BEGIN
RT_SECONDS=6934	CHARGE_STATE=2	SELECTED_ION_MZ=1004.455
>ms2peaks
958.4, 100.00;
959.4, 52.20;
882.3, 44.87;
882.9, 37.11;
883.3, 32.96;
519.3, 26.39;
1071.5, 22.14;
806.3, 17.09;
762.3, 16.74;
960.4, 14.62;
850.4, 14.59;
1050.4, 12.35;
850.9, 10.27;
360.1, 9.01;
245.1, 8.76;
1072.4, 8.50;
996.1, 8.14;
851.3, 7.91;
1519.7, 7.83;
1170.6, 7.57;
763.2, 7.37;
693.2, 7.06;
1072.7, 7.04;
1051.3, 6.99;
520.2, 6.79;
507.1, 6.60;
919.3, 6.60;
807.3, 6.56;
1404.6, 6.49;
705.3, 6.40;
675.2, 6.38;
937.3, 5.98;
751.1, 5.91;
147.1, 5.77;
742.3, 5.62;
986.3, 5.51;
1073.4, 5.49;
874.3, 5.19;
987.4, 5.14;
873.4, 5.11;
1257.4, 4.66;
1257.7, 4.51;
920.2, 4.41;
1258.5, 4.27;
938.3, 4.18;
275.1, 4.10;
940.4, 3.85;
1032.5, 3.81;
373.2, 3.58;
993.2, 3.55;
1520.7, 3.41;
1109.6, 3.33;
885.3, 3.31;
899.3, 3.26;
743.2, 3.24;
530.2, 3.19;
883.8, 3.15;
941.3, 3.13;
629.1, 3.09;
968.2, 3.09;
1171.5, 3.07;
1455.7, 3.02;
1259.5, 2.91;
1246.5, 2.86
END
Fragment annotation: y1 +K 147.1, y2 +Q 275.1, y4 +PF 519.3, y6 +GE 705.3, y7 +G 762.3, y9 +PV 958.4, y10 +I 1071.5, y11 +V 1170.6, y12 +S 1257.7, y13 +M(ox) 1404.6, y14 +D 1519.7, y16++ +PM(ox) 882.3, b2 +DE 245.1, b6 751.1, b8 +SV 937.3, b9 +I 1050.4, b11 +PV 1246.5, y9-H2O 940.4, b8-H2O 919.3, b9-H2O 1032.5, precursor-NH3++ 996.1, y4 isotope 520.2, y7 isotope 763.2, b8-H2O isotope 920.2, b8 isotope 938.3, y9 isotope 959.4, b9 isotope 1051.3, y10 isotope 1072.4, y11 isotope 1171.5, y12 isotope 1258.5, y14 isotope 1520.7
Interpretation: DEPM(ox)DM(ox)SVIPVGGEPFQK (confidence 0.99)
Modifications: oxidation on M4 and oxidation on M6 | Molecular formula: C86H134N20O31S2 | Bond coverage: 12 of 17 | Precursor neutral mass: 2006.895 Da | Residues whose order the peaks leave open: D1-E2, P3-M4, P10-V11, G13-E14, P15-F16

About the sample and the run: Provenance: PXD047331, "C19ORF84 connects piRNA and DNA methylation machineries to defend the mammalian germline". The sample analysed here came from Mus musculus. The peptides result from digestion with trypsin. How were the spectra acquired? On Orbitrap Fusion Lumos, using HCD. Fragment masses are of low resolution, good to about 0.5 m/z.